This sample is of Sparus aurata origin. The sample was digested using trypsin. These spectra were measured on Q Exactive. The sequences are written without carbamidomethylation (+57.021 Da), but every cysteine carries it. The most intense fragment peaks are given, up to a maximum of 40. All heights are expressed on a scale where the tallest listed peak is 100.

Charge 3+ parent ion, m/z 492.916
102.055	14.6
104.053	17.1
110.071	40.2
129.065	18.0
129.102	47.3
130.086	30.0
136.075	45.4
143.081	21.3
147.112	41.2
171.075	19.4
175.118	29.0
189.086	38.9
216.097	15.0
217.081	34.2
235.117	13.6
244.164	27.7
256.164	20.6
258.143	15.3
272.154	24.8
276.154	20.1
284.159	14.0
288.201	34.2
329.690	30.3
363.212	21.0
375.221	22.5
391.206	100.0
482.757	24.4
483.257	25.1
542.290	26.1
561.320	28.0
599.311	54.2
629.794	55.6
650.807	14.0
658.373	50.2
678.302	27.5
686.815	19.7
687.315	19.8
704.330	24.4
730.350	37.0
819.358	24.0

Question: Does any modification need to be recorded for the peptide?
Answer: No, none to report.

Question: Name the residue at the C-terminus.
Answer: Lysine [K].

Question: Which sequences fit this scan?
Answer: RYAPTDDPSVVEK
Confidence in the match: firm

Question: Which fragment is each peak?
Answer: {"147.112": "y1", "276.154": "y2", "375.221": "y3", "561.320": "y5", "658.373": "y6", "329.690": "y6²⁺", "391.206": "b3", "704.330": "b6", "819.358": "b7", "129.102": "y1-H2O", "130.086": "y1-NH3", "258.143": "y2-H2O", "363.212": "a3", "284.159": "int. PSV", "102.055": "imm E", "136.075": "imm Y"}

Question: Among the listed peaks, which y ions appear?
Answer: y1, y2, y3, y5 and y6.

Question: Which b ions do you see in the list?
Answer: b3, b6 and b7.